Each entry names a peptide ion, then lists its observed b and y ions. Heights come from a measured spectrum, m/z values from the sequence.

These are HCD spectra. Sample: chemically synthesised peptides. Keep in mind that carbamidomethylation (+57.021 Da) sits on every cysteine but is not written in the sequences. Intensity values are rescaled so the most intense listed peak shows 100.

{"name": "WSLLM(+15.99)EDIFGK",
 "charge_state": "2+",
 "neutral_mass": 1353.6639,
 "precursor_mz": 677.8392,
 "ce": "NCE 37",
 "msms": [[147.113,22,"y1"],[204.134,74,"y2"],[274.119,36,"b2"],[351.203,100,"y3"],[387.203,8,"b3"],[428.199,2,"y7++"],[464.287,33,"y4"],[484.742,3,"y8++"],[500.287,2,"b4"],[579.314,23,"y5"],[708.356,24,"y6"],[855.392,21,"y7"],[891.392,2,"b7"],[968.476,14,"y8"],[1081.560,5,"y9"],[1168.592,6,"y10"]]}

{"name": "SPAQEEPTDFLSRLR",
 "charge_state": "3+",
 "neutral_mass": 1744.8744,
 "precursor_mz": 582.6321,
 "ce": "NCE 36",
 "msms": [[175.119,20,"y1"],[185.092,44,"b2"],[256.129,21,"b3"],[288.203,3,"y2"],[322.714,2,"y5++"],[384.188,7,"b4"],[396.248,58,"y6++"],[453.761,6,"y7++"],[504.285,3,"y8++"],[531.336,3,"y4"],[552.812,100,"y9++"],[617.333,38,"y10++"],[681.854,55,"y11++"],[745.884,45,"y12++"],[781.402,96,"y13++"],[791.489,17,"y6"],[829.928,3,"y14++"],[1007.563,2,"y8"],[1104.616,7,"y9"]]}

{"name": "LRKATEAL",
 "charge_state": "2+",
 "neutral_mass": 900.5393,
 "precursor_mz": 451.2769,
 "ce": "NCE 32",
 "msms": [[132.102,79,"y1"],[203.139,53,"y2"],[270.192,13,"b2"],[285.690,7,"b5++"],[350.211,27,"b6++"],[385.730,58,"b7++"],[394.735,23,"y7++"],[398.287,12,"b3"],[469.325,23,"b4"],[570.372,22,"b5"],[632.361,4,"y6"],[699.415,100,"b6"],[770.452,57,"b7"],[788.462,16,"y7"]]}

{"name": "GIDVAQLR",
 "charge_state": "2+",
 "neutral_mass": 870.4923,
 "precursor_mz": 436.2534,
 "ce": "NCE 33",
 "msms": [[171.113,18,"b2"],[175.119,15,"y1"],[286.140,22,"b3"],[288.203,5,"y2"],[416.262,9,"y3"],[487.299,51,"y4"],[586.367,33,"y5"],[701.394,100,"y6"]]}